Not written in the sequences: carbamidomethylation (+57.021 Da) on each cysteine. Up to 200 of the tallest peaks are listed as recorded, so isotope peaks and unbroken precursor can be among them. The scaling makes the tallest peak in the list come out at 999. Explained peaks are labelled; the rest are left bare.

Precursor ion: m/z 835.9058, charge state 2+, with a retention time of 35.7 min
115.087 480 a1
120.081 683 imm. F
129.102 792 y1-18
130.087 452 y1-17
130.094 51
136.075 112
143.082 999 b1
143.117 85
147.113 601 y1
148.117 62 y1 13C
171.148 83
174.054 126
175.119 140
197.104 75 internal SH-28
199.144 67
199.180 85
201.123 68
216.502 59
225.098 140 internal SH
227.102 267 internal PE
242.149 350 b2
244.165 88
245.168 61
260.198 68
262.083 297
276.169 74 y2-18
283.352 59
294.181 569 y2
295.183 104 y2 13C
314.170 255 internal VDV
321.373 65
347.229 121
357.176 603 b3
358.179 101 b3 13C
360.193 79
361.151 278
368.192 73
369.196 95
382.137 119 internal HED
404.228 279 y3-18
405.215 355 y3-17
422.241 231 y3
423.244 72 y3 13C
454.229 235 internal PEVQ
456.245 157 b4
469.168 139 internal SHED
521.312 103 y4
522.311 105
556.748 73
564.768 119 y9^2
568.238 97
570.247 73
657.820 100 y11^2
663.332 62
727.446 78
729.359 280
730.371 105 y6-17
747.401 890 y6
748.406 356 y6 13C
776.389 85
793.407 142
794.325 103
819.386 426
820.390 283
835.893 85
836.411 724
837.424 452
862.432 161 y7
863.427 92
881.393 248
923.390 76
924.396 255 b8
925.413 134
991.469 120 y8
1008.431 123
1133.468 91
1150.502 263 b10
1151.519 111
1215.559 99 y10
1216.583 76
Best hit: [Carbamyl]-VVDVSHEDPEVQFK
Posterior probability: 99%
Elemental formula: C73H111N19O26
Calculated mass: 1669.7948 Da
Backbone bonds with an ion: 12 of 13
From protein: Immunoglobulin heavy constant gamma 3 (IGHG3, P01860)
Location: 193-206
Order not fixed by the main ion series: P9-E10

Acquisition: Source species: Homo sapiens. Experimental condition: material: lung tissue; clinical group: lung squamous cell carcinoma tumor; method: label-free LC-MS/MS, Q Exactive, basic reversed-phase fractionation; fraction: bRPLC fraction 02. The method of fragmentation was HCD.